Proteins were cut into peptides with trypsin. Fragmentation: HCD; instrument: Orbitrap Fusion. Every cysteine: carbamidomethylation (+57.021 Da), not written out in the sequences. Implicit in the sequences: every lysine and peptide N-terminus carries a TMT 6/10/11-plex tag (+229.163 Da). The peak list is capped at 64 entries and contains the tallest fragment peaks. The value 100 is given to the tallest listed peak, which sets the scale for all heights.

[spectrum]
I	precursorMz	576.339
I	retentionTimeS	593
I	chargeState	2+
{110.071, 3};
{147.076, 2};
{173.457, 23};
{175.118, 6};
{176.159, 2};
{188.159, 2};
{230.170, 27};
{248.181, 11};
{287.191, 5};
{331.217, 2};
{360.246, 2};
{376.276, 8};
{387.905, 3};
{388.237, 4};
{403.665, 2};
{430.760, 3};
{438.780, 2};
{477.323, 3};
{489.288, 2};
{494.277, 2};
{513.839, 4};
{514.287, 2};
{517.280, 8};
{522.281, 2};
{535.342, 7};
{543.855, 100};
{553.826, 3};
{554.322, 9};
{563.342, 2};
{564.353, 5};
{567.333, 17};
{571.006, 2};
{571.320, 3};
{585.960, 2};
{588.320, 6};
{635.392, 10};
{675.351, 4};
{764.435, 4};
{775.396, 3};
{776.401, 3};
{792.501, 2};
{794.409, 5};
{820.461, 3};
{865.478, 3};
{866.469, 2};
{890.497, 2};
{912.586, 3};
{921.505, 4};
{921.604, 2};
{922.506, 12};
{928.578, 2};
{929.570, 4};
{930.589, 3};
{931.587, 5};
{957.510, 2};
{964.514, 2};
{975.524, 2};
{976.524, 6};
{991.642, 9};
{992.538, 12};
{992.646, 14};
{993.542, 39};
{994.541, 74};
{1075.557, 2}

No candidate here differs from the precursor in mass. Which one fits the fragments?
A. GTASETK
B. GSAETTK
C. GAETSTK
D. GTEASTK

D - GTEASTK. Ion matches (b and y): 8 for A, 6 for B, 8 for C and 12 for D.

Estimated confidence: 99%
Peak assignments: 230.170 = whole tag, 567.333 = precursor-H2O²⁺, 635.392 = y4, 517.280 = b3, 376.276 = y1, 588.320 = b4, 564.353 = y3, 287.191 = b1, 388.237 = b2, 675.351 = b5, 764.435 = y5, 477.323 = y2, 865.478 = y6, 776.401 = b6, 360.246 = a2, 489.288 = a3